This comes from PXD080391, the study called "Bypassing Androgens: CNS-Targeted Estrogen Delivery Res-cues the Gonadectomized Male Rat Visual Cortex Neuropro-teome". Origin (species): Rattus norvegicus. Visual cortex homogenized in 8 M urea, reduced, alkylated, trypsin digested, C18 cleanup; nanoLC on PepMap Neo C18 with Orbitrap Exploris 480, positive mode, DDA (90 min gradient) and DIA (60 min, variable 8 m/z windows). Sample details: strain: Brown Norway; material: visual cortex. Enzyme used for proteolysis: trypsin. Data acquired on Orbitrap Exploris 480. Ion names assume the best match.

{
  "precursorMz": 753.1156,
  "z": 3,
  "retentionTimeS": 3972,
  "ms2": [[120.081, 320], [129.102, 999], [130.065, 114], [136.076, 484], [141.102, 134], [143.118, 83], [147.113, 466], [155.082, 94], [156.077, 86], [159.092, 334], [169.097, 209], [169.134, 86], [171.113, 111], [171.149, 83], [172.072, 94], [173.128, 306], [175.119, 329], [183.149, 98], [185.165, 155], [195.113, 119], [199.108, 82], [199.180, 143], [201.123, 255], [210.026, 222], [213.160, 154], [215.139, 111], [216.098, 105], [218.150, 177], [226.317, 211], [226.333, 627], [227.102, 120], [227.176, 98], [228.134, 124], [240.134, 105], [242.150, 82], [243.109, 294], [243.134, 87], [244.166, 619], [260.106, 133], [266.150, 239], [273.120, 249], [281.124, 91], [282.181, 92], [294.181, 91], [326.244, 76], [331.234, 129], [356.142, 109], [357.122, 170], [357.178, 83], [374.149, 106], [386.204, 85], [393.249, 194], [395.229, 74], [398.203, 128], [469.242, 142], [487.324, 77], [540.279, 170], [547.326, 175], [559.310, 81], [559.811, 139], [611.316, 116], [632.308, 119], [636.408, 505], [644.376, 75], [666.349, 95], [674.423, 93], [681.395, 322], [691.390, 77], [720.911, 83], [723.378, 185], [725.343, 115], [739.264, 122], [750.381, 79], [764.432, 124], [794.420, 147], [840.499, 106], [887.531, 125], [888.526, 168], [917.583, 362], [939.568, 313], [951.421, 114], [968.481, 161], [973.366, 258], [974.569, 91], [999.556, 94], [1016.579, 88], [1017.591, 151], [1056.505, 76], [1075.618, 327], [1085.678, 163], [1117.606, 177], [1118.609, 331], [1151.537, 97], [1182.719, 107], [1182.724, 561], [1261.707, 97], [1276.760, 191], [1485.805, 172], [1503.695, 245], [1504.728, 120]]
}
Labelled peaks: [(147.113, "y1"), (244.166, "y2"), (636.408, "y6"), (917.583, "y9"), (1085.678, "y11"), (1182.724, "y12"), (681.395, "b7"), (974.569, "b10"), (1075.618, "b11"), (129.102, "y1-H2O")]
Rank 1: LKAEPAAPPVTPPAPALPPVVPK
Match probability: 90%
Not ruled out: -
Calculated mass: 2256.3246 Da
Precursor error: +0.2 ppm
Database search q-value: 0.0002
Precursor neutral mass: 2256.325 Da
Residues the ladder does not order: L1-A7, P8-V10, P13-A14, P15-L17, P18-V21